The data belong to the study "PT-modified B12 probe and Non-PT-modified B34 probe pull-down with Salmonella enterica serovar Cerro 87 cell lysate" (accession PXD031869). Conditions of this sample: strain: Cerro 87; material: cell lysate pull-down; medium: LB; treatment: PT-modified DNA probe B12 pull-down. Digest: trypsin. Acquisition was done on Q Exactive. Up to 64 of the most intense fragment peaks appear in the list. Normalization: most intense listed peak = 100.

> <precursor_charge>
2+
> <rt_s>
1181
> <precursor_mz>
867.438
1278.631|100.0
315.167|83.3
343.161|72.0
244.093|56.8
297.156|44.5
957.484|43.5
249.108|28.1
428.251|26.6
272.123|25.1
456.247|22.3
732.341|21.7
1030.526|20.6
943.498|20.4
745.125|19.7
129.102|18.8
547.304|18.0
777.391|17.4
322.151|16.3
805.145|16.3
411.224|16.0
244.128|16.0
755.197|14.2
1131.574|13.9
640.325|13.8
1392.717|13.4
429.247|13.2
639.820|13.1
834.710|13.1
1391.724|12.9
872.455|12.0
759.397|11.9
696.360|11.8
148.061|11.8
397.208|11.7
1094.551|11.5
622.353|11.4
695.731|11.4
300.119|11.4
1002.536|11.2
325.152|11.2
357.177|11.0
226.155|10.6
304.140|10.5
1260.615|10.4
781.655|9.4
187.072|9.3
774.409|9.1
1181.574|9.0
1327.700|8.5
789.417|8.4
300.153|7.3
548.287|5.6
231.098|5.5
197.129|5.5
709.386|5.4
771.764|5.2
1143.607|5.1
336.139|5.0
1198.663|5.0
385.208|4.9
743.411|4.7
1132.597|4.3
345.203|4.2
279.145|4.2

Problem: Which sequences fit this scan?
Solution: ADGVLPSHPKPVEASTE
Est. probability: 0.99

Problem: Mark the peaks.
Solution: y12+ (1278.631) | a4+ (315.167) | b4+ (343.161) | b3+ (244.093) | y9+ (957.484) | y2+ (249.108) | a5+ (428.251) | int DGV (272.123) | b5+ (456.247) | y7+ (732.341) | b8+ (777.391) | int PSH (322.151) | b7+ (640.325) | y13+ isotope (1392.717) | y12++ (639.820) | y13+ (1391.724) | y13++ (696.360) | y1+ (148.061) | int PVEA (397.208) | y10+ (1094.551) | int PKPVEA (622.353) | b10+ (1002.536) | b4-H2O+ (325.152) | int PK (226.155) | int PSH-H2O (304.140) | y12-H2O+ (1260.615) | b2+ (187.072) | y15++ (774.409) | y11+ (1181.574) | b13+ (1327.700) | int VEA (300.153) | y2-H2O+ (231.098) | int PV (197.129) | y3+ (336.139) | b12+ (1198.663) | int DGVL (385.208)